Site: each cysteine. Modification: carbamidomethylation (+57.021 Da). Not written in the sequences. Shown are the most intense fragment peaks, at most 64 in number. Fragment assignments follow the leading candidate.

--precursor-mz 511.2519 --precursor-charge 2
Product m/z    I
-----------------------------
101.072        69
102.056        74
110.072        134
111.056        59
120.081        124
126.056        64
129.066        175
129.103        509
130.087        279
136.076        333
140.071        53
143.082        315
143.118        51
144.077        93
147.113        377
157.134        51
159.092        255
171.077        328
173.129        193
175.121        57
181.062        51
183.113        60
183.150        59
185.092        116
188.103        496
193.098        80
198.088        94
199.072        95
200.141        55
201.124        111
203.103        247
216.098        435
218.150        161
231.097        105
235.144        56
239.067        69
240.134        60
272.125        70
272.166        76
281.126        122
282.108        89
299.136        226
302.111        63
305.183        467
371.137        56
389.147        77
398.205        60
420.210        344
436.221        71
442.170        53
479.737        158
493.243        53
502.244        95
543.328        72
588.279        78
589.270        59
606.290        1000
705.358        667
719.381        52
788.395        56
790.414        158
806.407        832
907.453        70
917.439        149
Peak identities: y1 +K at 147.11, y2 +A at 218.15, y3 +S at 305.18, y4 +D at 420.21, y5 +W at 606.29, y6 +V at 705.36, y7 +T at 806.41, y8 +T at 907.45, b2 +NT at 216.10, y1-H2O at 129.10, y1-NH3 at 130.09, y2-H2O at 200.14, y2-NH3 at 201.12, y5-H2O at 588.28, y7-H2O at 788.40, b2-H2O at 198.09, b2-NH3 at 199.07, b3-H2O at 299.14, b4-H2O at 398.21, a2 at 188.10, p-H2O²⁺ at 502.24, TT-H2O internal at 185.09, TT internal at 203.10, WDS-H2O internal at 371.14, WDS internal at 389.15, imm(W) at 159.09
First choice: NTTVWDSAK
Est. probability: 99%
Alternative assignments: none
Formula: C44H68N12O16
Calculated mass: 1020.4876 Da
Mass error: +1.6 ppm
Bond coverage: 8 of 8
Protein match: 26S proteasome regulatory subunit RPN1, putative (PF3D7_0205900, O96153)
Species: Plasmodium falciparum
Stretches of unproven order: none

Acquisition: Sample source (organism): Plasmodium falciparum 3D7. The sample: strain: 3D7; material: gametocytes; extract: acid-extracted histones, in-gel digest. Proteolysis was carried out with trypsin. The instrument used was Q Exactive Plus.